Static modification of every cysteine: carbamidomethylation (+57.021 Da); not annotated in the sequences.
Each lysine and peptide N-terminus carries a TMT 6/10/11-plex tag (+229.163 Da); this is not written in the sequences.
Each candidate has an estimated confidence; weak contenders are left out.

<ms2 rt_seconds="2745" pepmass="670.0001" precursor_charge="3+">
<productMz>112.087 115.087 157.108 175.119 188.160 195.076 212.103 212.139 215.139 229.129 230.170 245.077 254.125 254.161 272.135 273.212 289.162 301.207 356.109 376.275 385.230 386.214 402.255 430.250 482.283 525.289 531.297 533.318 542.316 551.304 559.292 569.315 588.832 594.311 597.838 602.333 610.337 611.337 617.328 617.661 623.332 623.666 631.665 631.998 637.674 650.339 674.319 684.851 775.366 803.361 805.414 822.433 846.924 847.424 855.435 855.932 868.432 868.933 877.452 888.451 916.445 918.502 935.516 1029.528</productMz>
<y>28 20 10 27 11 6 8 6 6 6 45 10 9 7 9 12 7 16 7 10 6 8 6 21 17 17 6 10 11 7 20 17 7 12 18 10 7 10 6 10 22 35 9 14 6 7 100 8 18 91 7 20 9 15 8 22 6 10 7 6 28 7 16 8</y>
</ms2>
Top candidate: AEEDEILNRS[Phospho]PRNR
Confidence: very high
Mods: phosphorylation on S10 | Monoisotopic mass: 2006.9738 Da | Mass error: +2.3 ppm | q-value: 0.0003 | Measured neutral mass: 2006.978 Da | Residues the ladder does not order: N8-R9, P11-R12
Assigned peaks:
112.087	imm. R-NH3
157.108	y1-H2O
175.119	y1
230.170	tag ion
245.077	internal-ED
254.161	internal-PR
272.135	y2-NH3
273.212	a1
289.162	y2
301.207	b1
402.255	a2
430.250	b2
525.289	y4-NH3
531.297	a3
542.316	y4
559.292	b3
594.311	y9-H2O^2
611.337	y5-H3PO4
650.339	b9^2
674.319	b4
684.851	b10-H3PO4^2
775.366	a5
803.361	b5
888.451	a6
916.445	b6
1029.528	b7

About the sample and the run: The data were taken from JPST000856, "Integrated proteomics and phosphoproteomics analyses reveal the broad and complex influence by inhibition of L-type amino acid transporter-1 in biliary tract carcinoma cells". Sample source (organism): Homo sapiens. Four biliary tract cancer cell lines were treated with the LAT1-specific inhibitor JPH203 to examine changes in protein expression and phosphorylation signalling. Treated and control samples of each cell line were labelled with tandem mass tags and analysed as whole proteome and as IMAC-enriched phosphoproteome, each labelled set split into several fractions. The sample: strain: KKU-100; material: biliary tract cancer cells; extract: IMAC phosphopeptide enrichment. For digestion, trypsin was used. Instrument of acquisition: Q Exactive.